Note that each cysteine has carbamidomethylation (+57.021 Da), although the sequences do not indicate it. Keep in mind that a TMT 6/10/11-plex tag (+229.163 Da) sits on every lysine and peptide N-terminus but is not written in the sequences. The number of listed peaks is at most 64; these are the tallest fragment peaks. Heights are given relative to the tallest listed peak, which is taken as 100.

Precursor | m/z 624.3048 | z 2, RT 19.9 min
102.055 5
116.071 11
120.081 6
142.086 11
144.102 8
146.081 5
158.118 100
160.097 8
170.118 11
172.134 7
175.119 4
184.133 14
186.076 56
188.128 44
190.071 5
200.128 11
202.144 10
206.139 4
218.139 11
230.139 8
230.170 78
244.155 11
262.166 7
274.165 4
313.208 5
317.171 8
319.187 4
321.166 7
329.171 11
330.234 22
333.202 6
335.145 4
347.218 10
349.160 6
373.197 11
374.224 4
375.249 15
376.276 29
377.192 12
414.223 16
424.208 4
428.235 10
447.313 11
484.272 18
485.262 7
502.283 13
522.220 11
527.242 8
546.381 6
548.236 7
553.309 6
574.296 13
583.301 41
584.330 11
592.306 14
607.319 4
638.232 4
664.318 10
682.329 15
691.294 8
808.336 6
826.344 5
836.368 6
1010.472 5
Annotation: 376.276 = y1+ | 447.313 = y2+ | 546.381 = y3+ | 682.329 = y4-NH3+ | 428.235 = b2-CH4SO+ | 638.232 = b4-CH4SO+ | 808.336 = b6-CH4SO+ | 592.306 = p-CH4SO++ | 230.170 = cleaved tag
Suggested sequence: M[Oxidation]DGDVAK with a calcium ion in place of two protons (+37.947 Da) (unlocalised)
Confidence in the match: 30%
Also possible: something else [70%]
Observed mass: 1246.595 Da

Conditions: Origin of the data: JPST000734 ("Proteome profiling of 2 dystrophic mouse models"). The sample material stems from Mus musculus. Sample details: strain: C57BL/6 background; material: tibialis anterior muscle; health: mixed: healthy and Duchenne muscular dystrophy models; multiplexed genotypes: wild type, mdx, mdx52 (3 mice each); fraction: IEF fraction 23. Proteins were proteolysed with trypsin. Spectra from Q Exactive, fragmentation method HCD.